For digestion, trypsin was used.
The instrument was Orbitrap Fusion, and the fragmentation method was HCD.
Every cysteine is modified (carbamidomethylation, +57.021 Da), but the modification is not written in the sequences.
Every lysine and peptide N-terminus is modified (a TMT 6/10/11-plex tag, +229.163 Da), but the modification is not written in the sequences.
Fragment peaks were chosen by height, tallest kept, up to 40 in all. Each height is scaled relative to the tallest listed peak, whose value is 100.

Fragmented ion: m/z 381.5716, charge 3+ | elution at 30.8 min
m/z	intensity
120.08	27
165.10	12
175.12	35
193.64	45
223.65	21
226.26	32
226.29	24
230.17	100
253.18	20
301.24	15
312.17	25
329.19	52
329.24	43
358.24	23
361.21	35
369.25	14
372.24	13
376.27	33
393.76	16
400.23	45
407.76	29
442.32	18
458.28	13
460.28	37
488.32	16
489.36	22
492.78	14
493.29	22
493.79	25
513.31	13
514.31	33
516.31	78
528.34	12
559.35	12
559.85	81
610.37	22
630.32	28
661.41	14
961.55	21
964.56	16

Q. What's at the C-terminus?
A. Arginine, symbol R.

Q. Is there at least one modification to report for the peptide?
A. None to report.

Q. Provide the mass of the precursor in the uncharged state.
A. Applying (m/z − 1.00728) × 3 yields 1141.693 Da.

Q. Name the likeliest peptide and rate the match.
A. RFPLAPGR 0.99

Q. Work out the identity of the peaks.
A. 120.08 F immonium, 165.10 y3^2, 175.12 y1, 193.64 b1^2, 230.17 cleaved tag, 312.17 y3-NH3, 329.19 y3, 372.24 b4^2, 400.23 y4, 407.76 b5^2, 516.31 b2-NH3, 610.37 y6

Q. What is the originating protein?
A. 2-(3-amino-3-carboxypropyl)histidine synthase subunit 2 (DPH2, Q9BQC3), residues 202 to 209.